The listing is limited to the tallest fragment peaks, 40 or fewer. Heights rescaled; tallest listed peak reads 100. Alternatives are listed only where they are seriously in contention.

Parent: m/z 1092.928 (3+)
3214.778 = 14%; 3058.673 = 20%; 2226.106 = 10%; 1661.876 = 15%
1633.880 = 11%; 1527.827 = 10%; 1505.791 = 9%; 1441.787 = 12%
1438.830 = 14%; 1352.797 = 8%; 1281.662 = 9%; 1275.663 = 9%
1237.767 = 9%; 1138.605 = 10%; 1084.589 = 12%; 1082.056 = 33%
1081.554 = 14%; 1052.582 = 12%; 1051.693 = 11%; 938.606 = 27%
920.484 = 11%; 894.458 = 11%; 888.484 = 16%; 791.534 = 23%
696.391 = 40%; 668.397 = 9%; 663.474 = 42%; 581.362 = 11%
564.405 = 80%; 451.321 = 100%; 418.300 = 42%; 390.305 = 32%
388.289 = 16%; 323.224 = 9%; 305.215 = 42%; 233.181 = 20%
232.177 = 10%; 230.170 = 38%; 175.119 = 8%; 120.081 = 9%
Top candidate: [TMTpro]-IYDM[Oxidation]DK[TMTpro]DGYISNGELFQVLK[TMTpro]
Conf.: secure, 99%
PTMs: a TMTpro tag on the N-terminus, oxidation on M4, a TMTpro tag on K6 and a TMTpro tag on K20; Calculated mass: 3275.7570 Da; Share of listed intensity explained: 65%; Cleavages seen: 12 of 19; Taxon: Mus musculus; Order not fixed by the main ion series: M4-D7, G8-I10, S11-N12, G13-E14
Assignments:
120.08,imm F
305.22,tag ion
390.31,a(1)
418.30,b(1)
451.32,y(1)
564.41,y(2)
581.36,b(2)
663.47,y(3)
668.40,a(3)
696.39,b(3)
791.53,y(4)
894.46,b(5)-CH4SO
938.61,y(5)
1051.69,y(6)
1237.77,y(8)
1438.83,y(10)
1441.79,b(7)-CH4SO
1505.79,b(7)
1661.88,b(9)-CH4SO
2226.11,b(14)

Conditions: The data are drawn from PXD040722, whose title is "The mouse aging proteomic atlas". Origin (species): Mus musculus. Sample conditions: strain: C57BL/6J; genotype: wild type; mixed in run: ages 6, 15, 24 and 30 months. enzyme=trypsin. Note that the instrument was Orbitrap Fusion Lumos.